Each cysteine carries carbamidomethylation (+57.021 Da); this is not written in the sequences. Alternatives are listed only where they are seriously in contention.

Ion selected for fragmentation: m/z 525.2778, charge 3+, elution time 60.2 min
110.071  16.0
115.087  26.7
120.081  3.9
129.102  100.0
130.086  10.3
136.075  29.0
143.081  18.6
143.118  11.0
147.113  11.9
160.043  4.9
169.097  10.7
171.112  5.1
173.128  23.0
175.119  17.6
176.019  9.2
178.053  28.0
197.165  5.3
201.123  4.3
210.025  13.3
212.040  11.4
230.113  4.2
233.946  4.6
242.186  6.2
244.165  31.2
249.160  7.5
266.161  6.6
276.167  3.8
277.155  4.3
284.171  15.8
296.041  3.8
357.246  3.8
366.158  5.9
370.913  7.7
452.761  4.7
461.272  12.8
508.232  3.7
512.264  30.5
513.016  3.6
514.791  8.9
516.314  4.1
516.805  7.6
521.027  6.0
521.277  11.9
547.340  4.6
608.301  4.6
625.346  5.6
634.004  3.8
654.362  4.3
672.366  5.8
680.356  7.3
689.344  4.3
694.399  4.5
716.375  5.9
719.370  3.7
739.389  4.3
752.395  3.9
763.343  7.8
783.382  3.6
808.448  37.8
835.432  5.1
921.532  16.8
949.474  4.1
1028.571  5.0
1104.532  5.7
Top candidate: AASLKSNYNLPMHK 99%
Mods: none
Elemental formula: C69H112N20O20S
Theoretical neutral mass: 1572.8082 Da
Share of listed intensity explained: 44%
Cleavages seen: 8 of 13
Observed mass: 1572.812 Da
Order not shown by the fragments: L4-N7, P11-M12
Fragment assignments: y1-H2O+ (129.102), y4+ (512.264), imm(Y) (136.075), a2+ (115.087), b2+ (143.081), imm(H) (110.071), y2+ (284.171), y1+ (147.113), y1-NH3+ (130.086), y2-H2O+ (266.161), int PMH (366.158), y12++ (716.375), b7+ (672.366), y5+ (625.346), b8+ (835.432), y6+ (739.389), b7-H2O+ (654.362), b3+ (230.113), b9+ (949.474)

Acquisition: The study covers Homo sapiens and Mus musculus. Proteins were proteolysed with trypsin. Instrument | Q Exactive.